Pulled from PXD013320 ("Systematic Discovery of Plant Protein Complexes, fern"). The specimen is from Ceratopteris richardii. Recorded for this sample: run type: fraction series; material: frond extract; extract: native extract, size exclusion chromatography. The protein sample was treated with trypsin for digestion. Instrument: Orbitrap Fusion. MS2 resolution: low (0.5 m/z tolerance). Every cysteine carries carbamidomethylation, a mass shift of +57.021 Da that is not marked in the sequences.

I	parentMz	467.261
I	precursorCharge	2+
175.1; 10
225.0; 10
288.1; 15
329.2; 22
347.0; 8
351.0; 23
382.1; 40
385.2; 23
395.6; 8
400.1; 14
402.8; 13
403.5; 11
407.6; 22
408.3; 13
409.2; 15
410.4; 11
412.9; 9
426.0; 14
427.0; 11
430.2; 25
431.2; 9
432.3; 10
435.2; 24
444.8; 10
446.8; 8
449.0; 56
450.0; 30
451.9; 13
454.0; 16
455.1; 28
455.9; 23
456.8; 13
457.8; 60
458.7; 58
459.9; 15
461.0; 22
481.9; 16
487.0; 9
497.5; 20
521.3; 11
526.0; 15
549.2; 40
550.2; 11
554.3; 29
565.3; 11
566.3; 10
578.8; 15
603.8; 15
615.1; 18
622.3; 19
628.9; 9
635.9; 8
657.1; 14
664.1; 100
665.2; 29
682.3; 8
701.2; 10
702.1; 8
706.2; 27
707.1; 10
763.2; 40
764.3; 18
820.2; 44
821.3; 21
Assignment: LGVDNFLR
Match probability: 0.99
Share of listed intensity explained: 37%
From protein: FAD/NAD(P)-binding domain-containing protein (KP509_37G010700, A0A8T2Q637)
Protein positions: 244-251
Species: Ceratopteris richardii
Order not shown by the fragments: none
Assignments: y1 = 175.1, y2 = 288.1, y6 2+ = 382.1, b4 = 385.2, y3 = 435.2, precursor-H2O 2+ = 457.8, y4 = 549.2, y4 iso1 = 550.2, y5 = 664.1, y5 iso1 = 665.2, y6 = 763.2, y6 iso1 = 764.3, y7 = 820.2, y7 iso1 = 821.3